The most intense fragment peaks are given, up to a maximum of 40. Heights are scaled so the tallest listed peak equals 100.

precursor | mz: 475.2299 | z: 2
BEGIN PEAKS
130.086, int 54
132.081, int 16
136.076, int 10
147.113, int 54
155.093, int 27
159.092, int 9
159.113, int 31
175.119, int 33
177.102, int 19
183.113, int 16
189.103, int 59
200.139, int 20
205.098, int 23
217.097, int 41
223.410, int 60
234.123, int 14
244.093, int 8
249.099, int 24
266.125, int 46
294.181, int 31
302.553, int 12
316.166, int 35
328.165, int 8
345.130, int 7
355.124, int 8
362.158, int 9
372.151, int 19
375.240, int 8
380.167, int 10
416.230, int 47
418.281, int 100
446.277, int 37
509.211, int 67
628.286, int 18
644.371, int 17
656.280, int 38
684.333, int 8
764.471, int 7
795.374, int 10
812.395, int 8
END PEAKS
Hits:
- HQNEFFK: 99%
Formula: C44H60N12O12
Intensity explained: 37%
Bond coverage: 6 of 6
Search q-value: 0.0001
Species: Cajanus cajan
Residues whose order the peaks leave open: none
Assignments: 509.21 (b4) | 147.11 (y1) | 130.09 (y1-NH3) | 266.13 (b2) | 656.28 (b5) | 294.18 (y2) | 249.10 (b2-NH3) | 372.15 (int QNE) | 628.29 (a5) | 380.17 (b3) | 795.37 (y6-NH3) | 362.16 (b3-H2O) | 684.33 (y5) | 812.40 (y6)

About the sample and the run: Source organism: Cajanus cajan. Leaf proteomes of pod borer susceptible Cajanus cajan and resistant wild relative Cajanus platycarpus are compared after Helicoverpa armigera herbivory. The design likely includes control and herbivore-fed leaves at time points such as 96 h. enzyme=trypsin. Spectrometer: Q Exactive HF.